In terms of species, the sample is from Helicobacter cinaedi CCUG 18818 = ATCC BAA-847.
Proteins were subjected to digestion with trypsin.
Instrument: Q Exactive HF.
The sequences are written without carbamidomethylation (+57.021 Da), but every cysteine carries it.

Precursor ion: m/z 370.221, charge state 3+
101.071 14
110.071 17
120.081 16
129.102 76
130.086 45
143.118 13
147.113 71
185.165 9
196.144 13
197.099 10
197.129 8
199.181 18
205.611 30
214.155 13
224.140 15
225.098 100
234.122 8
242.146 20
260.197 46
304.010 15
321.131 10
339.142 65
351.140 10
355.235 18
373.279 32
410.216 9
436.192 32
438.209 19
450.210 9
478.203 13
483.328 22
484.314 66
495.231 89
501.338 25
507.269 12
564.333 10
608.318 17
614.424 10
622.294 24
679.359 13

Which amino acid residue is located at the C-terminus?
It is lysine (K).

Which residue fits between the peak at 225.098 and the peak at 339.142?
The match is asparagine (N): gap 114.044, residue mass 114.043.

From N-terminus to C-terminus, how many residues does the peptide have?
Number of residues: 10.

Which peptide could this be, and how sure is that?
SHNVGLQLLK
ID confidence: 99%

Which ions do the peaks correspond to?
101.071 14 Q immonium
110.071 17 H immonium
120.081 16 ?
129.102 76 y1-H2O
130.086 45 y1-NH3
143.118 13 ?
147.113 71 y1
185.165 9 ?
196.144 13 ?
197.099 10 ?
197.129 8 ?
199.181 18 ?
205.611 30 ?
214.155 13 ?
224.140 15 ?
225.098 100 b2
234.122 8 ?
242.146 20 ?
260.197 46 y2
304.010 15 ?
321.131 10 b3-H2O
339.142 65 b3
351.140 10 ?
355.235 18 int LQL
373.279 32 y3
410.216 9 a4
436.192 32 ?
438.209 19 b4
450.210 9 ?
478.203 13 b5-NH3
483.328 22 y4-H2O
484.314 66 y4-NH3
495.231 89 b5
501.338 25 y4
507.269 12 ?
564.333 10 ?
608.318 17 b6
614.424 10 y5
622.294 24 ?
679.359 13 ?

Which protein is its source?
Imidazole glycerol phosphate synthase subunit HisH (hisH, A0AAI8MPD7), residues 225 to 234.

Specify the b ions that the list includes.
b2, b3, b4, b5 and b6.